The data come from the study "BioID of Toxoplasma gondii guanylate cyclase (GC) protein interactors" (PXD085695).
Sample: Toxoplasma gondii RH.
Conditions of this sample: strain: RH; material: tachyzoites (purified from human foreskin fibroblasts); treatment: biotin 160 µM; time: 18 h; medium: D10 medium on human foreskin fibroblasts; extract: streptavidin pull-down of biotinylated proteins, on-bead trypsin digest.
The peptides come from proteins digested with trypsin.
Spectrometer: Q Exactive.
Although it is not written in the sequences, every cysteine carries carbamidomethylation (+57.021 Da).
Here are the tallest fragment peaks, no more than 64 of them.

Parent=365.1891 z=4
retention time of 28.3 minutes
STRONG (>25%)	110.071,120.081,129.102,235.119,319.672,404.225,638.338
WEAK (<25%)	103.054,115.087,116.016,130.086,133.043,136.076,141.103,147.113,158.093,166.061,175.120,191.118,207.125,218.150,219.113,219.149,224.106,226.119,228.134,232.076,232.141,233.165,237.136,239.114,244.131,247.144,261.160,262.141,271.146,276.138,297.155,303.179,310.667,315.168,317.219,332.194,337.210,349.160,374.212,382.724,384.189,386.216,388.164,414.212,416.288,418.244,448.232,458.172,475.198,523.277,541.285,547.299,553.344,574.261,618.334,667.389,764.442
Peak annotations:
| m/z | ion |
|---|---|
| 110.071 | immonium H |
| 120.081 | immonium F |
| 133.043 | immonium C(cam) |
| 158.093 | y1-NH3 |
| 175.120 | y1 |
| 207.125 | internal-PH-CO |
| 219.149 | internal-VF-CO |
| 226.119 | b2-H2O |
| 232.076 | internal-AC |
| 232.141 | y2 |
| 235.119 | internal-PH |
| 239.114 | internal-HT |
| 244.131 | b2 |
| 247.144 | internal-VF |
| 262.141 | y5-H2O(2+) |
| 271.146 | y5(2+) |
| 297.155 | b3-H2O |
| 303.179 | y3 |
| 310.667 | y6-H2O(2+) |
| 315.168 | b3 |
| 319.672 | y6(2+) |
| 386.216 | y4-H2O |
| 404.225 | y4 |
| 458.172 | b4-NH3 |
| 475.198 | b4 |
| 523.277 | y5-H2O |
| 541.285 | y5 |
| 574.261 | b5 |
| 638.338 | y6 |
Assignment: DKACVFVPHTAGR, very strong
Modifications: only the fixed ones | Formula: C63H100N20O18S | Mass error: +1.9 ppm | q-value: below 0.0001 | From protein: 40S ribosomal protein S5, putative (BN1205_102420, B9PPE8) | Measured neutral mass: 1456.727 Da
Further peaks fit a co-eluting peptide: IFAPNHVVAK/3 at m/z 365.88, with y1 147.113, y2 218.150, b2 261.160, y3 317.219, y4 416.288, y5 553.344, y6 667.389, y7 764.442